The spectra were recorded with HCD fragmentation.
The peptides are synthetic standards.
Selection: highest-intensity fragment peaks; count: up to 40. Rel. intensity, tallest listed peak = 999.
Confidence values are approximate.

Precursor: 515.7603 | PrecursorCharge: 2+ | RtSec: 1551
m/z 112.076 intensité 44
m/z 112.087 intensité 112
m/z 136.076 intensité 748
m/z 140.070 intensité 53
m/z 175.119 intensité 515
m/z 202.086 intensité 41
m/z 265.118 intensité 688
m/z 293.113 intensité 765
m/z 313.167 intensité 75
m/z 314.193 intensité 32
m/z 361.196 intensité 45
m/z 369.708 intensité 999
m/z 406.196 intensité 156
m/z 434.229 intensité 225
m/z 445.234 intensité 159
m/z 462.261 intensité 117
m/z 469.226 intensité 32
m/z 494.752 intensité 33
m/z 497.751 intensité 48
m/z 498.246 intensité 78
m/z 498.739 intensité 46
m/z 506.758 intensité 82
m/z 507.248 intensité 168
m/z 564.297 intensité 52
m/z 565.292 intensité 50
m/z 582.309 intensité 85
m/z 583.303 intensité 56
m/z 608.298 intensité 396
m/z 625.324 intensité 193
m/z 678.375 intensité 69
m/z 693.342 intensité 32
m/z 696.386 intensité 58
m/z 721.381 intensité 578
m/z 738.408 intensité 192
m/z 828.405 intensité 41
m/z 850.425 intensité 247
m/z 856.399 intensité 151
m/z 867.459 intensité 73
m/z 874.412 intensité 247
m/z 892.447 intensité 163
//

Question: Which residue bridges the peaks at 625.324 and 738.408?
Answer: Delta = 113.084; match: leucine or isoleucine (L/I) (residue mass 113.084).

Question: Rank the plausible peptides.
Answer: YELYMRR (prob. 98%)

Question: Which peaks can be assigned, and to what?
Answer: 112.087 (imm(R-NH3)); 136.076 (imm(Y)); 175.119 (y1); 265.118 (a2); 293.113 (b2); 313.167 (y4++); 314.193 (y2-NH3); 361.196 (y5-NH3++); 369.708 (y5++); 406.196 (b3); 434.229 (y6++); 445.234 (y3-NH3); 462.261 (y3); 506.758 (precursor-H2O++); 507.248 (precursor-NH3++); 564.297 (int. LYMR); 608.298 (y4-NH3); 625.324 (y4); 721.381 (y5-NH3); 738.408 (y5); 828.405 (a6); 850.425 (y6-NH3); 856.399 (b6)